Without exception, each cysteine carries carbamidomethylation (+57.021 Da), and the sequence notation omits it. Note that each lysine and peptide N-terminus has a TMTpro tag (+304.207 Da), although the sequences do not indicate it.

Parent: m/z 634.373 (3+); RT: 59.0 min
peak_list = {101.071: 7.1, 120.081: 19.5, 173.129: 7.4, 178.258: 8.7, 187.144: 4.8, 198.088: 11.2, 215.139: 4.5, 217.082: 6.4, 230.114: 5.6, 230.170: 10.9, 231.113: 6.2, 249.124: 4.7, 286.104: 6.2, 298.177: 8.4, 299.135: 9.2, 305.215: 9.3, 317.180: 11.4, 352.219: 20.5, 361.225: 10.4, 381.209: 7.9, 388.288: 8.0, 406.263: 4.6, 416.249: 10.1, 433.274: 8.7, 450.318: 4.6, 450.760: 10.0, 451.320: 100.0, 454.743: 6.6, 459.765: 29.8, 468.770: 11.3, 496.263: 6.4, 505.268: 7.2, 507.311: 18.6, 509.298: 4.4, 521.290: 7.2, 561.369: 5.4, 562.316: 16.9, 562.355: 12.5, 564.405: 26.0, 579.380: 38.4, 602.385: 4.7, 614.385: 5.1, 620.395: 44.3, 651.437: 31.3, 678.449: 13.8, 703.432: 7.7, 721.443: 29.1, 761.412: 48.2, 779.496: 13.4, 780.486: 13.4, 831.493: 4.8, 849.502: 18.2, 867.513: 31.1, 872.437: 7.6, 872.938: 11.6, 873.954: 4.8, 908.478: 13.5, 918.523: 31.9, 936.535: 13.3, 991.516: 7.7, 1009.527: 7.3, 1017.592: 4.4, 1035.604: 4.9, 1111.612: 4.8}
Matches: {"QEAQFTLTVQK": 0.99}
PTMs: only the fixed ones; Molecular formula: C73[13C]14H143N17[15N]4O25; Matched intensity: 36%; Backbone bonds with an ion: 9 of 10; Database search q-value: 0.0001; Protein: Titin (Ttn, A2ASS6); Neutral mass: 1900.097 Da; Order not fixed by the main ion series: A3-Q4
Labelled peaks:
101.071	Imm-Q
120.081	Imm-F
305.215	whole tag
433.274	b1
451.320	y1
561.369	y2-H2O
562.316	b2
562.355	y2-NH3
579.380	y2
678.449	y3
761.412	b4
779.496	y4
908.478	b5
991.516	b6-H2O
1009.527	b6

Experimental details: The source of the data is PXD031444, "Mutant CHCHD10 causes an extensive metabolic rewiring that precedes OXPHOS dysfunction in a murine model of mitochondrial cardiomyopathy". The sample was taken from Mus musculus. The sample: material: heart. Proteolysis: trypsin. Spectra were recorded on Orbitrap Fusion Lumos using HCD fragmentation.